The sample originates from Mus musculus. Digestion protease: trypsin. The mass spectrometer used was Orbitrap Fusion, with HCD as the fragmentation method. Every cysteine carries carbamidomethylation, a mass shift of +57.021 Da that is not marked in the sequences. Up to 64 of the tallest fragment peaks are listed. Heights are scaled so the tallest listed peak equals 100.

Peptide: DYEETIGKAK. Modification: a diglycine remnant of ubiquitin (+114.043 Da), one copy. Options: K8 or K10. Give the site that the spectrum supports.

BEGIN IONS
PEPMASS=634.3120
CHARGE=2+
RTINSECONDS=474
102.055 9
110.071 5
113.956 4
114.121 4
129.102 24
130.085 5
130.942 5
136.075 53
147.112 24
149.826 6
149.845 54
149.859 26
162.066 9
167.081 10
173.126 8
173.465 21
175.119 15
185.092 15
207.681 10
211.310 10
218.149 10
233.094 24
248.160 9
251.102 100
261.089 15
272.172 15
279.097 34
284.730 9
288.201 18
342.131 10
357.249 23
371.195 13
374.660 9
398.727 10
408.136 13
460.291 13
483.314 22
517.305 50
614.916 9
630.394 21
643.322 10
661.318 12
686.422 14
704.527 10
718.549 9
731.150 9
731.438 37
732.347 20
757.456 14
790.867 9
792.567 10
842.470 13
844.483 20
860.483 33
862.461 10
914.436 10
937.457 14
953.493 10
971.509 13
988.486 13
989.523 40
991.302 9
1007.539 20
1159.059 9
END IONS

Modified at K8: DYEETIGK(gg)AK. Take y(1) at 147.112 and y(2) at 218.149: this evidence fits K8 and not K10.

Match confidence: 99%
Marked peaks: y(1) 147.11 | y(2) 218.15 | y(3) 460.29 | y(4) 517.31 | y(5) 630.39 | y(6) 731.44 | y(7) 860.48 | y(8) 989.52 | b(2) 279.10 | b(3) 408.14 | y(1)-H2O 129.10 | y(1)-NH3 130.09 | y(7)-H2O 842.47 | y(8)-H2O 971.51 | b(2)-H2O 261.09 | a(2) 251.10 | E immonium 102.06 | Y immonium 136.08